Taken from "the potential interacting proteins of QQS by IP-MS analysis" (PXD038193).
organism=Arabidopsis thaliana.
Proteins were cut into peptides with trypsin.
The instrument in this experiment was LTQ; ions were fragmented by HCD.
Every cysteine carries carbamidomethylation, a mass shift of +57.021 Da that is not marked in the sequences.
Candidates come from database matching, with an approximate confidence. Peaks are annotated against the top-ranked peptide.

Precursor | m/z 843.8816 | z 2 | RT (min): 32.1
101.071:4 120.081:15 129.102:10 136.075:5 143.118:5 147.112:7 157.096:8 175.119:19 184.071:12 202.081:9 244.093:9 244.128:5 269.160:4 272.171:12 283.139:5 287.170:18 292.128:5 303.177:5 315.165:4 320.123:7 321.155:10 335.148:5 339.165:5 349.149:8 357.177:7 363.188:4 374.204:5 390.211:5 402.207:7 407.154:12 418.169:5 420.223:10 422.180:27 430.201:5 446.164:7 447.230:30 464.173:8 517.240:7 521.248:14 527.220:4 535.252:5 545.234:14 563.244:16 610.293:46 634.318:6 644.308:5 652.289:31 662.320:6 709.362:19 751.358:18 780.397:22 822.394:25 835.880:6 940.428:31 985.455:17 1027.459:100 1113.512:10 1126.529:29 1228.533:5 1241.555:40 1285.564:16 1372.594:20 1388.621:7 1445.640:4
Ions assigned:
101.071: imm Q
136.075: imm Y
175.119: y1
184.071: b3-18
202.081: b3
287.170: a4
315.165: b4
335.148: y2
407.154: internal DQY
422.180: y3
464.173: internal GDQY
521.248: y4
652.289: y5
751.358: y6
822.394: y7
985.455: y8
1113.512: y9
1228.533: y10
1285.564: y11
1372.594: y12
Candidate: GSGLSGDQYAVMVSCR, confident, 99%
Bonds covered: 13 of 15
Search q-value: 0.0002
Order taken from the database: G1-G3